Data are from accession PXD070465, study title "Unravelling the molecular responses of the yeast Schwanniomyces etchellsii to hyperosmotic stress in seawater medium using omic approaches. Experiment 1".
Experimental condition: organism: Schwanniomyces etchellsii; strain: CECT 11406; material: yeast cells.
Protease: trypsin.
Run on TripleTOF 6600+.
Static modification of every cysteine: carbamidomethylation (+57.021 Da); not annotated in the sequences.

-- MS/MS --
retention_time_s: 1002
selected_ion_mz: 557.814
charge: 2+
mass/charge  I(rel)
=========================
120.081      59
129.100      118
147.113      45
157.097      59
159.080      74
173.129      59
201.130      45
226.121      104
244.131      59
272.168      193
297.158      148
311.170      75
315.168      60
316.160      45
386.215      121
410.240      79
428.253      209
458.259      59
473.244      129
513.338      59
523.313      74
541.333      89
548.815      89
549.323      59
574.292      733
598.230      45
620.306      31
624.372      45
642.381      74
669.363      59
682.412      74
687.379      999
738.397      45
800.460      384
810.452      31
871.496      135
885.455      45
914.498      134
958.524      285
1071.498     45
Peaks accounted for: 687.379 (y6), 574.292 (y5), 800.460 (y7), 958.524 (y9), 428.253 (b5), 272.168 (y2), 297.158 (b4-H2O), 871.496 (y8), 473.244 (y4), 386.215 (y3), 226.121 (b3-H2O), 541.333 (b6), 548.815 (precursor-H2O++), 410.240 (b5-H2O), 642.381 (b7), 315.168 (b4), 157.097 (b2), 244.131 (b3), 513.338 (a6), 669.363 (y6-H2O), 624.372 (b7-H2O)
Peptide matches:
1) GVSALLTSNPR | 99%
Molecular formula: C47H83N15O16 | Calculated mass: 1113.6142 Da | Explained intensity: 78% | Cleavages seen: 8 of 10 | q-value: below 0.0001 | Order not shown by the fragments: G1-V2, P10-R11